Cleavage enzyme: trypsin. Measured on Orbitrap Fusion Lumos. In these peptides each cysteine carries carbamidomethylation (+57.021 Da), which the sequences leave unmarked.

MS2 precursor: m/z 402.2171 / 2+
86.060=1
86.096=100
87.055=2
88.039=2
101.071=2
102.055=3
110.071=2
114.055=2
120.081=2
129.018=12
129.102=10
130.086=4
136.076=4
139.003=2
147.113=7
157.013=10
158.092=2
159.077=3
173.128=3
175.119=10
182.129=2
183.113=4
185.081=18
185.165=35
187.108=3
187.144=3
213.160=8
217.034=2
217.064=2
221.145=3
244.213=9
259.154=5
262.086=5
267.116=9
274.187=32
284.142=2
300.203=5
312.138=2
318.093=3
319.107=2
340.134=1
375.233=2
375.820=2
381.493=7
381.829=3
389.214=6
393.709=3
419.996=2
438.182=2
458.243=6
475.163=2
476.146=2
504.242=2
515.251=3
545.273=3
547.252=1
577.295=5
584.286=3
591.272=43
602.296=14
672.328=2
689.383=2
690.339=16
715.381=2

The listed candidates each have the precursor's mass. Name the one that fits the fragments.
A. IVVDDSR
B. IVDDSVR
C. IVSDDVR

Best fit: C

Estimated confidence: 0.99
Ion assignments:
86.10 → imm. L/I
88.04 → imm. D
158.09 → y1-NH3
175.12 → y1
185.17 → a2
187.11 → int VS
213.16 → b2
274.19 → y2
318.09 → int SDD
389.21 → y3
504.24 → y4
591.27 → y5
672.33 → y6-H2O
690.34 → y6